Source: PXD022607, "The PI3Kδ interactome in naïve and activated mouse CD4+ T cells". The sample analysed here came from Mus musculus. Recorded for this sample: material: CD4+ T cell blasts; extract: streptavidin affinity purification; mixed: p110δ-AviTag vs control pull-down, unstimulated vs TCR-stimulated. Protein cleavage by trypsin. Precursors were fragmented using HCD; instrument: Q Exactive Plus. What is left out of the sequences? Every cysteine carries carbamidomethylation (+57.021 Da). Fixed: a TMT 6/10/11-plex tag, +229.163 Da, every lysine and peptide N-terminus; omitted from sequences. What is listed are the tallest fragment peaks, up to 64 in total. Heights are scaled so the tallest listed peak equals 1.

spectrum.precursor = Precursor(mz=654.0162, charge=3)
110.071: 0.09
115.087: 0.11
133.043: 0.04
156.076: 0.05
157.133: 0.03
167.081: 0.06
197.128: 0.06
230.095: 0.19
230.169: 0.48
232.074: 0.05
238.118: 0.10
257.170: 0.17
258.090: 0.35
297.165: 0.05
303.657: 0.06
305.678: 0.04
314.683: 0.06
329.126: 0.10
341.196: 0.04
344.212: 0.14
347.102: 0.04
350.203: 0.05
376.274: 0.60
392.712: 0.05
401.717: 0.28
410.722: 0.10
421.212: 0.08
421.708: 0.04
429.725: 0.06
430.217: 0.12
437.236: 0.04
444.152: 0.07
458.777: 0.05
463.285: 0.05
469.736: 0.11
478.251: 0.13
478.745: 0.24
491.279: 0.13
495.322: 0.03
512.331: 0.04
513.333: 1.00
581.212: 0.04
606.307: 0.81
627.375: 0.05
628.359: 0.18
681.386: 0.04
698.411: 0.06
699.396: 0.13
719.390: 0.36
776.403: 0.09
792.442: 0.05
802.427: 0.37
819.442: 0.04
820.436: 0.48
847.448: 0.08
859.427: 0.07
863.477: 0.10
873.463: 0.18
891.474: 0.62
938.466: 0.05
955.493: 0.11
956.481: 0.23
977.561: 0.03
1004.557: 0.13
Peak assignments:
376.274	y1 +K
513.333	y2 +H
257.170	y2++
628.359	y3 +N(+0.98)
314.683	y3++
699.396	y4 +A
350.203	y4++
859.427	y5 +C
430.217	y5++
956.481	y6 +P
478.745	y6++
344.212	b1 +N
491.279	b2 +F
606.307	b3 +D
719.390	b4 +L
820.436	b5 +T
891.474	b6 +A
1004.557	b7 +I
495.322	y2-H2O
681.386	y4-H2O
421.708	y5-NH3++
802.427	b5-H2O
873.463	b6-H2O
463.285	a2
792.442	a5
863.477	a6
230.095	internal PC-CO
232.074	internal CA
258.090	internal PC
329.126	internal PCA
347.102	internal CAN(+0.98)
444.152	internal PCAN(+0.98)
581.212	internal PCAN(+0.98)H
110.071	imm. H
133.043	imm. C(cam)
230.169	tag ion
Potential peptides:
  NFDLTAIPCAN(+0.98)HK 99%
Chemical formula: C81[13C]8H140N20[15N]2O25S
Share of listed intensity explained: 79%
Bonds covered: 12 of 12
Protein match: Acetyl-CoA carboxylase 1 (Acaca, Q5SWU9)
Organism: Mus musculus